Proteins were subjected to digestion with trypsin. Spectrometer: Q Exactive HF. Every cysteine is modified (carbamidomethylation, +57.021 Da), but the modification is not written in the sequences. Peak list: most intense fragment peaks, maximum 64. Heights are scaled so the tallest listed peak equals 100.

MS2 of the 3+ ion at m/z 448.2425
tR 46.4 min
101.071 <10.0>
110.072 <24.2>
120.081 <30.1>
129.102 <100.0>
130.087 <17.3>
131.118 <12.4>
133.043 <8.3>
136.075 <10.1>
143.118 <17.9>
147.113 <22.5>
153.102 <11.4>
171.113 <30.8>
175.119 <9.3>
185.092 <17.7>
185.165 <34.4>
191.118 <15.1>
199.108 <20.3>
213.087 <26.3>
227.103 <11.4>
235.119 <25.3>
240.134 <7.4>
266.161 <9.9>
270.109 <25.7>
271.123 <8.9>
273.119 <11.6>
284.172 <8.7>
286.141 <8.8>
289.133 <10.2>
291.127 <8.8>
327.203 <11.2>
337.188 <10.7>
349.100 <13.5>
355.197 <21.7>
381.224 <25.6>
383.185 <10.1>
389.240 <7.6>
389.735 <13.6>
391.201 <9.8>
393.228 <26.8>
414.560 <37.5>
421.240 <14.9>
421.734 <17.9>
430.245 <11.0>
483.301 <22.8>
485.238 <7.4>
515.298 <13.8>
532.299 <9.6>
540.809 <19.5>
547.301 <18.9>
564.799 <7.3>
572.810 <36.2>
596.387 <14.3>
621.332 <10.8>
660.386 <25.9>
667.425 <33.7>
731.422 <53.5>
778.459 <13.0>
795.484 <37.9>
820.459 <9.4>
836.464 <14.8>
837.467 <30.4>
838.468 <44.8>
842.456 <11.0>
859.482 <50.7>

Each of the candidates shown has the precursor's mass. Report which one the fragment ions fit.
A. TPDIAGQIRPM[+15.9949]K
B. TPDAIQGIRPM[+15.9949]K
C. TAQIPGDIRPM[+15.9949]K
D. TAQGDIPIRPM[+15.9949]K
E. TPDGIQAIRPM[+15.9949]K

Answer: E, TPDGIQAIRPM[+15.9949]K. b and y ion matches: 8 for A, 8 for B, 5 for C, 5 for D and 11 for E.

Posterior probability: 99%
Assignments: 147.113 = y_1 | 391.201 = y_3 | 547.301 = y_4 | 660.386 = y_5 | 731.422 = y_6 | 859.482 = y_7 | 430.245 = y_7^2+ | 515.298 = y_9^2+ | 572.810 = y_10^2+ | 621.332 = y_11^2+ | 414.560 = y_11^3+ | 199.108 = b_2 | 129.102 = y_1-H2O | 130.087 = y_1-NH3 | 327.203 = y_3-CH4SO | 483.301 = y_4-CH4SO | 596.387 = y_5-CH4SO | 667.425 = y_6-CH4SO | 795.484 = y_7-CH4SO | 842.456 = y_7-NH3 | 421.734 = y_7-NH3^2+ | 540.809 = y_10-CH4SO^2+ | 171.113 = a_2 | 286.141 = a_3 | 270.109 = PDG internal | 101.071 = Imm-Q